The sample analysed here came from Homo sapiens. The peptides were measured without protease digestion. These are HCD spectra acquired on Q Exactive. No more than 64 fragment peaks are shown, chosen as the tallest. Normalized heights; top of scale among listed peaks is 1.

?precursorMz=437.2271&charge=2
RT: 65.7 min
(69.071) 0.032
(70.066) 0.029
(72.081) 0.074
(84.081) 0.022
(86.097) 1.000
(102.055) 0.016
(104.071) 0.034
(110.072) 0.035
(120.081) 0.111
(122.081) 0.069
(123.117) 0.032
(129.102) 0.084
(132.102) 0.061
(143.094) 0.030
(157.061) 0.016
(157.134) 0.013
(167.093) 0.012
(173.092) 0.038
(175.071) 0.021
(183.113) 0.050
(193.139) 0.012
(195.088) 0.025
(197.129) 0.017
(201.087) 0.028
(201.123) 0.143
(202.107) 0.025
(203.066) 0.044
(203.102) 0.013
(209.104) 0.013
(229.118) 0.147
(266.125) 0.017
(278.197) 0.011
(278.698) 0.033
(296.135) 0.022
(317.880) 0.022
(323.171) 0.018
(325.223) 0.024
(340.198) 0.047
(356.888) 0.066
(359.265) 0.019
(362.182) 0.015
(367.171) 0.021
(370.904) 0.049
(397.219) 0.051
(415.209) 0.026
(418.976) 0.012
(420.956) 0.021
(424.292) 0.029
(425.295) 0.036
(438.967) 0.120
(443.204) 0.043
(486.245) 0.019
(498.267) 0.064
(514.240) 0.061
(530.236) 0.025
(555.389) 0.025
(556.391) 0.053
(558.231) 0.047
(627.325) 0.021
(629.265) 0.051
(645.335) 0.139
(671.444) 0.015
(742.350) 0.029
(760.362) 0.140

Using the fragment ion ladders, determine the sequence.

The precursor's neutral mass is 872.440 Da, given m/z 437.2271 and charge 2+.

y ladder, read from the C-terminal end, beginning with water plus a proton (19.018):
y1 132.102: +113.084 = L/I
y3 340.198: +208.096 = possibly A + H
y4 397.219: +57.021 = G
y5 498.267: +101.048 = T
y6 645.335: +147.068 = F
y7 760.362: +115.027 = D
Taking the last y ion from MH+ leaves 113.08 = L/I

The b ions, taken from the N-terminus, build up from a proton (1.007):
b2 229.118: +228.111 = possibly D + L/I, or E + V, or M + P
b? 742.350: +513.232 = an open gap
The last b ion falls 113.09 short of MH+ minus water, which corresponds to L/I

Reading, N- to C-terminus: LDFTG[gap 208.096]L (unresolved stretches are given as masses). Any L could be I.

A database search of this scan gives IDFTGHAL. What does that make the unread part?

- HA: calculated 208.096, observed 208.096
Total: 872.439 Da calculated, 872.440 Da from the precursor.

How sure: firm, 99%
Fragment annotation: 86.097 (imm L/I), 229.118 (b2), 201.123 (a2), 760.362 (y7), 645.335 (y6), 120.081 (imm F), 498.267 (y5), 132.102 (y1), 397.219 (y4), 340.198 (y3), 443.204 (internal-FTGH), 110.072 (imm H), 742.350 (b7), 195.088 (internal-GH), 296.135 (internal-TGH), 367.171 (internal-TGHA), 627.325 (y6-H2O), 323.171 (y6²⁺), 266.125 (internal-GHA), 209.104 (internal-HA), 167.093 (internal-GH-CO)